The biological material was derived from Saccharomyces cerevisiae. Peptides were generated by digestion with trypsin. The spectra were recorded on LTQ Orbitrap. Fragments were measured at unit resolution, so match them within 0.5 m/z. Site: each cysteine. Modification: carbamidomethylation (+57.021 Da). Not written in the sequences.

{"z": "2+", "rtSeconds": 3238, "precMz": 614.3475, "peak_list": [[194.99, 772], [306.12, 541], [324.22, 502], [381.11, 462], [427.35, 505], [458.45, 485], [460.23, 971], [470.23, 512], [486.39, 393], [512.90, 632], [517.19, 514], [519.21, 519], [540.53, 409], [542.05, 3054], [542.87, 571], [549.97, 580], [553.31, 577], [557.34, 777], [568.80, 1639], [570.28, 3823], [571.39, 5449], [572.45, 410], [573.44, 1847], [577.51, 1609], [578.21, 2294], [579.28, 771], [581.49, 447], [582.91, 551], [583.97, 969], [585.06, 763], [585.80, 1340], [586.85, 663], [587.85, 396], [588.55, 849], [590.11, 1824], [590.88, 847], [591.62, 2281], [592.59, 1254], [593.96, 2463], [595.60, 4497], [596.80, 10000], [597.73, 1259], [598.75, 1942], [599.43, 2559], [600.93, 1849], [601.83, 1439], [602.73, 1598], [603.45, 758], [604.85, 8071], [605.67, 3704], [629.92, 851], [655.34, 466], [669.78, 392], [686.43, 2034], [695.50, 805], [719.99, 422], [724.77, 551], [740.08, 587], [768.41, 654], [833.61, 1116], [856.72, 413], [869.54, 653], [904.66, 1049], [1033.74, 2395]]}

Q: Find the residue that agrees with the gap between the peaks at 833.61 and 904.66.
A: The interval measures 71.05 and matches alanine (A), residue mass 71.04.

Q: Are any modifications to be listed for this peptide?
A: Nope.

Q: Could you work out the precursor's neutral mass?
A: From (m/z − 1.00728) × 2 we get 1226.680 Da.

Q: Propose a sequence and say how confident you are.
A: GHEAFIITAIR
Confidence in the match: near certain

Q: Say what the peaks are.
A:
  194.99 b2
  306.12 b3-18
  324.22 b3
  460.23 y4
  542.05 b5
  542.87 b5+i
  573.44 y5
  585.80 y10^2
  604.85 prec-18^2
  655.34 b6
  686.43 y6
  768.41 b7
  833.61 y7
  869.54 b8
  904.66 y8
  1033.74 y9

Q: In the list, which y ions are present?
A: y4, y5, y6, y7, y8, y9 and y10.

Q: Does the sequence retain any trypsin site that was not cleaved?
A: No site was missed.